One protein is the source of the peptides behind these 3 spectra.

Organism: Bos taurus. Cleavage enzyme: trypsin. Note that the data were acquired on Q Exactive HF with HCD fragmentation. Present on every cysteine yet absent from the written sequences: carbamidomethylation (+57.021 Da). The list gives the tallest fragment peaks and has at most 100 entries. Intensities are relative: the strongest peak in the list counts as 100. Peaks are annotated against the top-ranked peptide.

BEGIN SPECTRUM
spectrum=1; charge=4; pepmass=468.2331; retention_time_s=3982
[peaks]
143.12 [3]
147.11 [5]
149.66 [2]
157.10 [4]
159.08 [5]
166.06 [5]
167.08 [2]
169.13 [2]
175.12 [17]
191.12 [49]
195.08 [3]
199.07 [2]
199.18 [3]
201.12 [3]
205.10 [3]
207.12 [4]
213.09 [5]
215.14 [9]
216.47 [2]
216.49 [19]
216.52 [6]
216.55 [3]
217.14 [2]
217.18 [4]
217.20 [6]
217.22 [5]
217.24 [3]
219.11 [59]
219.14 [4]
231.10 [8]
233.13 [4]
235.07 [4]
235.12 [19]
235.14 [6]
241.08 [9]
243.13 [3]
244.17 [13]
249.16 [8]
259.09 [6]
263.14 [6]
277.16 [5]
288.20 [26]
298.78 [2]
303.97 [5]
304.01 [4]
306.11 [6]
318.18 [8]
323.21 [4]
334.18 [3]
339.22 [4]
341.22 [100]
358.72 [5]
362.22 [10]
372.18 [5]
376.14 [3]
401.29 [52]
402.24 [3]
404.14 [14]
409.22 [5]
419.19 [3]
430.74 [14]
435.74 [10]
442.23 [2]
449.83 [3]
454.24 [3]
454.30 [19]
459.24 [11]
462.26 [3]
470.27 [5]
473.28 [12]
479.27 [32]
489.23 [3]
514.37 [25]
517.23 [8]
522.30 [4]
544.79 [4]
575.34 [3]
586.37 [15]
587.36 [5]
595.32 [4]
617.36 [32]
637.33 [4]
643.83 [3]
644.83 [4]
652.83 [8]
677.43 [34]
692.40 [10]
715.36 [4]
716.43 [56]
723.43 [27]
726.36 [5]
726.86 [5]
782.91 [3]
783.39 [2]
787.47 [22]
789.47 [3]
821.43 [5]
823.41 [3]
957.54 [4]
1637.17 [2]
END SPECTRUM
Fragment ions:
175.12 → y1+
402.24 → y3+
473.28 → y4+
586.37 → y5+
723.43 → y6+
362.22 → y6++
430.74 → y7++
957.54 → y8+
479.27 → y8++
544.79 → y9++
595.32 → y10++
652.83 → y11++
726.36 → y12++
782.91 → y13++
159.08 → b2+
306.11 → b3+
419.19 → b4+
643.83 → y11-H2O++
726.86 → y12++ 13C
Proposed peptide: ASM(ox)LFDTMPHHLALNR (confidence 98%)
Probable second peptide in the scan: FAVYLPPK [z=2] - y1+ 147.11, b2+ 219.11, y2+ 244.17, b3+ 318.18, y3+ 341.22, y4+ 454.30, y5+ 617.36, y6+ 716.43, y7+ 787.47

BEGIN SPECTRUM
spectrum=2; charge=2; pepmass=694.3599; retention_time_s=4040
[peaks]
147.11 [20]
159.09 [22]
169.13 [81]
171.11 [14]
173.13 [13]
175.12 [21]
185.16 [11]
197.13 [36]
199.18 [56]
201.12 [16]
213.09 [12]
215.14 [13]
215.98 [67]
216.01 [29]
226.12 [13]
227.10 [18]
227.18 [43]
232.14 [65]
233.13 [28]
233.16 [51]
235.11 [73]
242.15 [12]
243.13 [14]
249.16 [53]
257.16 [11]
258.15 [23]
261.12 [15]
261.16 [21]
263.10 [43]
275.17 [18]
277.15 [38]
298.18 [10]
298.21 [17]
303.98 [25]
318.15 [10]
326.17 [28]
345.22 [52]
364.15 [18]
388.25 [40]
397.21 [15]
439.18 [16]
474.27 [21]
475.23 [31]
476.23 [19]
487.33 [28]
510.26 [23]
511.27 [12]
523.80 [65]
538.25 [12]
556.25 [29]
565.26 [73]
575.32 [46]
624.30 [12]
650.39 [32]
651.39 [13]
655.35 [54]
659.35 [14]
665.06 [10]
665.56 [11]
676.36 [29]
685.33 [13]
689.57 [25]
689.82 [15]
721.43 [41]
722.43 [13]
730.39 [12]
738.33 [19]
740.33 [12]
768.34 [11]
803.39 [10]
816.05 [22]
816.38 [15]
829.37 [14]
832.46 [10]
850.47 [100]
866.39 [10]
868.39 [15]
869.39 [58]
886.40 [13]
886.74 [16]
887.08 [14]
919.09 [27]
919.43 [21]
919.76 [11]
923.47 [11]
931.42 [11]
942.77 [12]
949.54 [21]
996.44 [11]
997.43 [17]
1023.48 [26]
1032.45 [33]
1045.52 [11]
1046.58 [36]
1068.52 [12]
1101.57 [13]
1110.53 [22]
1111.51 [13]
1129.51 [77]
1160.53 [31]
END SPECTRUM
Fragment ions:
147.11 → y1+
275.17 → y2+
388.25 → y3+
487.33 → y4+
650.39 → y5+
721.43 → y6+
850.47 → y7+
949.54 → y8+
1046.58 → y9+
523.80 → y9++
213.09 → b2+
439.18 → b4+
538.25 → b5+
738.33 → b7+
257.16 → y2-H2O+
258.15 → y2-NH3+
832.46 → y7-H2O+
Proposed peptide: (pyro)-QTEPVEAYVIQK (confidence 99%)
Probable second peptide in the scan: FIPYTEEFSEK [z=2] - b2+ 261.16, y4+ 510.26, y7+ 869.39, y8+ 1032.45, y9+ 1129.51

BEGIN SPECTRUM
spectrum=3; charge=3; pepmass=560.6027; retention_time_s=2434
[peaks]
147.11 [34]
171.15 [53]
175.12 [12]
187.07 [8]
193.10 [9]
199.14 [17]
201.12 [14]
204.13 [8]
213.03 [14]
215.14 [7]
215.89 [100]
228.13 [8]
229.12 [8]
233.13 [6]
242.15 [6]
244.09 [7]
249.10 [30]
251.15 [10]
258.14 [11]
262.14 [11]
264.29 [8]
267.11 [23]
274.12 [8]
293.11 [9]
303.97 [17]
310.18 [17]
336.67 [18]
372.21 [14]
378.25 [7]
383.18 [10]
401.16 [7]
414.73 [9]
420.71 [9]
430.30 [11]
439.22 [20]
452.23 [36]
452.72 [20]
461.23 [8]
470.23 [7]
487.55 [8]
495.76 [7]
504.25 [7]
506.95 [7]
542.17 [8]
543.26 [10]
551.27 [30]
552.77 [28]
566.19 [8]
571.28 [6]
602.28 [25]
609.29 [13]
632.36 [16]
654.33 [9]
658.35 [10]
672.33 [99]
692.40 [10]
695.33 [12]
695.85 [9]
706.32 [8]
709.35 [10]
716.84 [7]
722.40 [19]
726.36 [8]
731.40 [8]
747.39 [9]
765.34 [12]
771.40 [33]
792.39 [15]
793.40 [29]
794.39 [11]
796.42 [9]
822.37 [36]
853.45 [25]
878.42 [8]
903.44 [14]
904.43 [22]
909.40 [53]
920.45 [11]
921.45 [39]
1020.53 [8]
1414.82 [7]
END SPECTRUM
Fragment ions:
147.11 → y1+
439.22 → y3+
602.28 → y4+
765.34 → y5+
383.18 → y5++
822.37 → y6+
909.40 → y7+
672.33 → b6+
336.67 → b6++
771.40 → b7+
258.14 → y2-H2O+
654.33 → b6-H2O+
420.71 → b8-H2O++
470.23 → int. RTPD
Proposed peptide: TTRTPDVSGYYYEK (confidence 99%)
Probable second peptide in the scan: VVQCSDLGLK [z=2] - b2+ 199.14, y4+ 430.30, y6+ 632.36, y7+ 792.39, y8+ 920.45

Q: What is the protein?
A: Microtubule associated protein 1B (MAP1B, A0A3Q1MTY6).